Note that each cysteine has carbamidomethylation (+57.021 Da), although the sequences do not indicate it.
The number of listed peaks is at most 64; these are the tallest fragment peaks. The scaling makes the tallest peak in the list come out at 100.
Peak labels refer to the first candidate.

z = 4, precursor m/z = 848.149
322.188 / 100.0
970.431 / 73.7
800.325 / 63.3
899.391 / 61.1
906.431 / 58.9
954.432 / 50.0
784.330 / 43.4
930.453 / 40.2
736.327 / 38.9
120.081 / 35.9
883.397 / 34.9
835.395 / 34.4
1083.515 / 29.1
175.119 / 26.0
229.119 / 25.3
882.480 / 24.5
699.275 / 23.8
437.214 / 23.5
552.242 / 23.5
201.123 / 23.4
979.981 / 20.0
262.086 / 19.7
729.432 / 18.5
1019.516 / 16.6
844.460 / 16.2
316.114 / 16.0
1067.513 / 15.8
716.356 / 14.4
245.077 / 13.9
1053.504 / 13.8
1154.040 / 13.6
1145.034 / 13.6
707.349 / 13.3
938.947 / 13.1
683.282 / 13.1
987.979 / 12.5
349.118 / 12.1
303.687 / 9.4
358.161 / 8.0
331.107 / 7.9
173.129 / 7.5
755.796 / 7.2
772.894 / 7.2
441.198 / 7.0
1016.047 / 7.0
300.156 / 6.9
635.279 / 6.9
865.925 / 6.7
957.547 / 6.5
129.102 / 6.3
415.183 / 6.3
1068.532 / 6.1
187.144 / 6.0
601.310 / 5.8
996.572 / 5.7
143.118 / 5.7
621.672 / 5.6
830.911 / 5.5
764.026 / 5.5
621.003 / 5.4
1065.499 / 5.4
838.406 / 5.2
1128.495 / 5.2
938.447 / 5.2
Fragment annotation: 120.081 F immonium, 129.102 b2++, 173.129 internal SL-CO, 175.119 y1, 201.123 internal SL, 229.119 internal DL, 245.077 internal ED, 262.086 internal M[Oxidation]N, 300.156 internal IDA, 316.114 internal DAE, 322.188 y2, 331.107 internal M[Oxidation]NS-H2O, 349.118 internal M[Oxidation]NS, 358.161 internal DLE, 415.183 internal DAEV, 437.214 y3, 441.198 y7-H2O++, 552.242 y4, 601.310 b10++, 635.279 y5-CH4SO, 699.275 y5, 707.349 b12-H2O++, 716.356 b12++, 729.432 b6, 736.327 y6-CH4SO, 772.894 b13++, 800.325 y6, 835.395 y7-CH4SO, 844.460 b7, 865.925 b15++, 899.391 y7, 906.431 y8-CH4SO, 930.453 b16++, 957.547 b8, 970.431 y8, 979.981 b17++, 1019.516 y9-CH4SO, 1053.504 b18++, 1065.499 y9-H2O, 1083.515 y9, 1145.034 b20-H2O++, 1154.040 b20++
Proposed peptide: KKMDLIDLEDETIDAEVM[Oxidation]NSLAVTM[Oxidation]DDFR
Chance of being right: 99%
Calculated mass: 3388.5724 Da
Bonds covered: 20 of 28
Residues the ladder does not order: M3-I6, E9-D10, E11-T12, D14-A15, N19-S20

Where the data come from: Sample conditions: material: SDS-PAGE gel band of immunoprecipitate; treatment: immunoprecipitation with monoclonal antibody; extract: antibody pull-down, in-gel digest. Proteins were subjected to digestion with trypsin. The fragmentation method was HCD.